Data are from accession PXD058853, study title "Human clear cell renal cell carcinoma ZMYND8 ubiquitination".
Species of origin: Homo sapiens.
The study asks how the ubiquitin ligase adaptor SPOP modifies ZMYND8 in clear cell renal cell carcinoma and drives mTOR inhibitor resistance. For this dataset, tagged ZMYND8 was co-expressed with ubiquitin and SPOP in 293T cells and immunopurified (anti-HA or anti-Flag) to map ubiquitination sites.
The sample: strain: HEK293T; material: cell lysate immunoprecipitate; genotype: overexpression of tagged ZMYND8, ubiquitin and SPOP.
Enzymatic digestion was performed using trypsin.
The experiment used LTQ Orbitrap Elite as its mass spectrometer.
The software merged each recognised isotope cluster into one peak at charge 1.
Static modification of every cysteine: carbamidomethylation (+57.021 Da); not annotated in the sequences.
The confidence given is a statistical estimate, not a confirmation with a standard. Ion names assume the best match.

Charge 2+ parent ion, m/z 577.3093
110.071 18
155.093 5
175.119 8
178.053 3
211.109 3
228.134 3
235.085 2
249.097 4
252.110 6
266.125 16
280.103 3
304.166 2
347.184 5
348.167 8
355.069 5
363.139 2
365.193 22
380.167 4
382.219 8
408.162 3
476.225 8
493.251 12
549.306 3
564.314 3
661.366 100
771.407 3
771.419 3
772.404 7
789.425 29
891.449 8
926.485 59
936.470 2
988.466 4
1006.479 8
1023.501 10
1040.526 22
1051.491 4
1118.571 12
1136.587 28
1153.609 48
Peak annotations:
m/z 661.366: y5+
m/z 926.485: y7+
m/z 1153.609: prec+
m/z 789.425: y6+
m/z 1040.526: y8+
m/z 365.193: b3+
m/z 110.071: imm(H)
m/z 266.125: int(HQ)
m/z 493.251: b4+
m/z 1023.501: y8-NH3+
m/z 175.119: y1+
m/z 476.225: b4-NH3+
m/z 348.167: b3-NH3+
m/z 772.404: y6-NH3+
m/z 252.110: int(NH)
m/z 347.184: b3-H2O+
m/z 380.167: int(NHQ)
m/z 564.314: y4+
m/z 228.134: b2+
m/z 211.109: b2-NH3+
m/z 771.419: y6-H2O+
Top hit: INHQPFLER
Assignment confidence: high
Mods: none; Theoretical neutral mass: 1152.6040 Da; Backbone bonds with an ion: 6 of 8; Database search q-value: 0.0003; From protein: Probable ATP-dependent RNA helicase DDX5 (DDX5, P17844); Taxon: Homo sapiens; Precursor neutral mass: 1152.604 Da; Stretches of unproven order: F6-E8